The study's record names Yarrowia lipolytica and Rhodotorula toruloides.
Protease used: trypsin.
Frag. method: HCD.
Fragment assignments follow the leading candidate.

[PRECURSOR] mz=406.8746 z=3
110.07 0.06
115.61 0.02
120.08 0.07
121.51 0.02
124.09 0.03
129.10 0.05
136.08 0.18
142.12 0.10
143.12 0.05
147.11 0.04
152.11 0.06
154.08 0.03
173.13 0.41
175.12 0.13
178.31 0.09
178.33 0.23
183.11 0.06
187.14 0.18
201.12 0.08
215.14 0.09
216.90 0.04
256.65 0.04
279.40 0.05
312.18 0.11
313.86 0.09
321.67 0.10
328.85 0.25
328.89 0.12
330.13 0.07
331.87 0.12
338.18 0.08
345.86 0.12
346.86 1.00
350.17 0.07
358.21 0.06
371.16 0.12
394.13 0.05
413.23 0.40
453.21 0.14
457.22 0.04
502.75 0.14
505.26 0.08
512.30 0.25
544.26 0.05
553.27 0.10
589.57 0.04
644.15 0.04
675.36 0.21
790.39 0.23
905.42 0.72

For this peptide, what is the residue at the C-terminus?
Arginine, symbol R.

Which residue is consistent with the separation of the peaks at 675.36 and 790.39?
Spacing 115.03 -> aspartate (D), residue mass 115.03.

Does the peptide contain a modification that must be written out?
No reportable modification.

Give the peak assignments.
y_1 +R 175.12
y_2 +H 312.18
y_3 +T 413.23
y_4 +V 512.30
y_4^2+ 256.65
y_5 +Y 675.36
y_5^2+ 338.18
y_6 +D 790.39
y_7 +D 905.42
y_7^2+ 453.21
y_8^2+ +V 502.75
y_9^2+ +T 553.27
b_2 +LT 215.14
b_5 +VDD 544.26
a_2 187.14
int TV-CO 173.13
int TV-H2O 183.11
int TV 201.12
int VDD 330.13
int DDY 394.13
imm(H) 110.07
imm(Y) 136.08

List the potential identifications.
{"LTVDDYVTHR": 0.99}

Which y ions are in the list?
y1, y2, y3, y4, y5, y6, y7, y8 and y9.